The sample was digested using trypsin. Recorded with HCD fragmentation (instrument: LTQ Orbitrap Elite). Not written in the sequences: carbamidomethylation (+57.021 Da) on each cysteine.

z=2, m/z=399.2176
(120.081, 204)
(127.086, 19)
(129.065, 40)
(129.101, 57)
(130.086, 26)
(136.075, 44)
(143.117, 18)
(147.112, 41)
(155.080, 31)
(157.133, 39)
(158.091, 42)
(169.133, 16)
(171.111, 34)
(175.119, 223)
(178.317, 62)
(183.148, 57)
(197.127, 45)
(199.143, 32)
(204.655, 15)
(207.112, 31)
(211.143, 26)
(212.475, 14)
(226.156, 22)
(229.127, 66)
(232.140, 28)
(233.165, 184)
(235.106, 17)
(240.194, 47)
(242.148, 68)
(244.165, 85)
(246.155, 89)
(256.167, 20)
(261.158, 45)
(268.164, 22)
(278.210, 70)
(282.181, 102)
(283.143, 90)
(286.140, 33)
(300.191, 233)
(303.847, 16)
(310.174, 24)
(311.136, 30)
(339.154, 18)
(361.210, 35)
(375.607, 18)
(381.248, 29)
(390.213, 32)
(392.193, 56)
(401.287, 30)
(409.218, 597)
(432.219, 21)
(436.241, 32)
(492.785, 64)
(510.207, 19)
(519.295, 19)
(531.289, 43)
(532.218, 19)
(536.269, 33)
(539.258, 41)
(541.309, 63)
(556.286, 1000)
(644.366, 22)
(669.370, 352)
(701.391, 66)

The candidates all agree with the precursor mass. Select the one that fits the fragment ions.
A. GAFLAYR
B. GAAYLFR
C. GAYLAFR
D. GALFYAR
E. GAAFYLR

D - GALFYAR. The number of matched b and y ions is 4 for A, 3 for B, 3 for C, 7 for D and 3 for E.

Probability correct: 0.98
Ion assignments: 120.081 is imm. F | 129.065 is b2 | 136.075 is imm. Y | 158.091 is y1-NH3 | 175.119 is y1 | 207.112 is internal YA-CO | 229.127 is y2-NH3 | 233.165 is internal LF-CO | 235.106 is internal YA | 242.148 is b3 | 246.155 is y2 | 261.158 is internal LF | 283.143 is internal FY-CO | 311.136 is internal FY | 390.213 is p-H2O++ | 392.193 is y3-NH3 | 409.218 is y3 | 539.258 is y4-NH3 | 556.286 is y4 | 669.370 is y5